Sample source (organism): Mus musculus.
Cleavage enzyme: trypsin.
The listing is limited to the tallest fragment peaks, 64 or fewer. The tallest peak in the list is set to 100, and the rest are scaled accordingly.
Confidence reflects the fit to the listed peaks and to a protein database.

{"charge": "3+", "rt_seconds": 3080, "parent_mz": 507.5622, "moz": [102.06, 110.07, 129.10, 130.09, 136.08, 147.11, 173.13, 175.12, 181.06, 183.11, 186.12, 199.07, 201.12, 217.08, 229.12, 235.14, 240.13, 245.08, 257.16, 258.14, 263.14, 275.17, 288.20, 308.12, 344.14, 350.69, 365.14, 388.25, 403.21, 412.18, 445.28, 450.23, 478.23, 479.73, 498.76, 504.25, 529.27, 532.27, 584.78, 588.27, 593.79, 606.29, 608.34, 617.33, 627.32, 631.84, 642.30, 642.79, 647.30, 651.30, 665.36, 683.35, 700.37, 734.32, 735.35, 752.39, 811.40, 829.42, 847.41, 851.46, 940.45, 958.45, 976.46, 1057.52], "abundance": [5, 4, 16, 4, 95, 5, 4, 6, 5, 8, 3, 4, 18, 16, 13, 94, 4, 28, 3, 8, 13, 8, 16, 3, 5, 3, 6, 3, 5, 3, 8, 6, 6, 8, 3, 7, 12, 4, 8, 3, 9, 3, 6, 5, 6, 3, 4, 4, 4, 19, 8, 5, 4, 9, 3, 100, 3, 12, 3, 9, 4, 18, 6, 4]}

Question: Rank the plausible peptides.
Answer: DEDGKELSDEDIR
Confidence in the match: 99%

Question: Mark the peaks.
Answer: 102.06 [immonium E] | 175.12 [y1+] | 217.08 [a2+] | 245.08 [b2+] | 288.20 [y2+] | 479.73 [y8-H2O++] | 532.27 [y4+] | 647.30 [y5+] | 734.32 [y6+] | 829.42 [y7-H2O+] | 847.41 [y7+] | 958.45 [y8-H2O+] | 976.46 [y8+]
Likely interfering peptide: YVSGYGLQK, charge 2, m/z 507.77; its peaks: 147.11 [y1+] | 263.14 [b2+] | 275.17 [y2+] | 445.28 [y4+] | 608.34 [y5+] | 665.36 [y6+] | 752.39 [y7+] | 851.46 [y8+]